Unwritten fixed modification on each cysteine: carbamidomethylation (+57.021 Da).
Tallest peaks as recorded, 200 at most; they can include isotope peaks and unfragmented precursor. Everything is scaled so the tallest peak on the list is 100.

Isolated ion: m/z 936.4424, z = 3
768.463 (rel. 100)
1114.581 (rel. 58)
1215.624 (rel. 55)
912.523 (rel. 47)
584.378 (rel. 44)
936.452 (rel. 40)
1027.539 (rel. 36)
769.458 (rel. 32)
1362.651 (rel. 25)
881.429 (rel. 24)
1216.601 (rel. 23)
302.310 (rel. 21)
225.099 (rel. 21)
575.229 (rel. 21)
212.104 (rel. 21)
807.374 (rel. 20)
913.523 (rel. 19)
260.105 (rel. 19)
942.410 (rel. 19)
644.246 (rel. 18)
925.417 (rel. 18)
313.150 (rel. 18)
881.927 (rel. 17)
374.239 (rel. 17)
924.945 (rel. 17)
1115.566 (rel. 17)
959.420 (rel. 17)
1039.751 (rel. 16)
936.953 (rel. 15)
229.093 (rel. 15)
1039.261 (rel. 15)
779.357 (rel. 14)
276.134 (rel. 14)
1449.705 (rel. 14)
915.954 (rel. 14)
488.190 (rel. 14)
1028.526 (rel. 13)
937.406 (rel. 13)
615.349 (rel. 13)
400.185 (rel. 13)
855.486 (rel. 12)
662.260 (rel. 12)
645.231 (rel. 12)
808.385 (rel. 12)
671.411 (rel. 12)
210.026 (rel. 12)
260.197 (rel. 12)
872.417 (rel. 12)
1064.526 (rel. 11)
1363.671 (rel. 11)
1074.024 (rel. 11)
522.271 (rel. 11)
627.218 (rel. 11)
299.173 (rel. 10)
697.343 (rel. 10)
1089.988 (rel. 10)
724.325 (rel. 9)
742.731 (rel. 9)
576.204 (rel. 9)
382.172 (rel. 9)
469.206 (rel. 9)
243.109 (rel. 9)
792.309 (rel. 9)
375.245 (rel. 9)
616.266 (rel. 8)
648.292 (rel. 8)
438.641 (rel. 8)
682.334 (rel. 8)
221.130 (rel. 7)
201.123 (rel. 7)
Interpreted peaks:
- int SI, 201.123
- int PN, 212.104
- int NN, 229.093
- int QN, 243.109
- b2, 260.105
- y2, 260.197
- int PNT, 313.150
- y4, 374.239
- y4 isotope, 375.245
- int SPNT, 400.185
- b4, 488.190
- b5, 575.229
- y6, 584.378
- b6-H2O, 644.246
- b6-NH3, 645.231
- b6, 662.260
- y7, 671.411
- y8, 768.463
- y9, 855.486
- y18-H2O++, 872.417
- y18++, 881.429
- y18++ isotope, 881.927
- y10, 912.523
- y10 isotope, 913.523
- y19-H2O++, 915.954
- y19++, 924.945
- b9-NH3, 942.410
- b9, 959.420
- y11, 1027.539
- y22-H2O++, 1064.526
- y12, 1114.581
- y13, 1215.624
- y15, 1449.705
ID: MQNNSSPSISPNTSFTSDGSPSPLGGIK
Confidence: 0.99
Not ruled out: none found
Elemental formula: C117H187N33O45S
Error: -0.9 ppm
Explained intensity: 59%
Source protein: 5'-3' exoribonuclease 2 (XRN2, Q9H0D6)
Protein's organism: Homo sapiens
Observed mass: 2806.305 Da
Residues whose order the peaks leave open: M1-Q2, P7-I9, P11-T13, S14-F15, P23-L24, I27-K28

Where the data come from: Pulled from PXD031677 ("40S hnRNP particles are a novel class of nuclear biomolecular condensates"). Taxon: Homo sapiens. The proteins underwent trypsin digestion.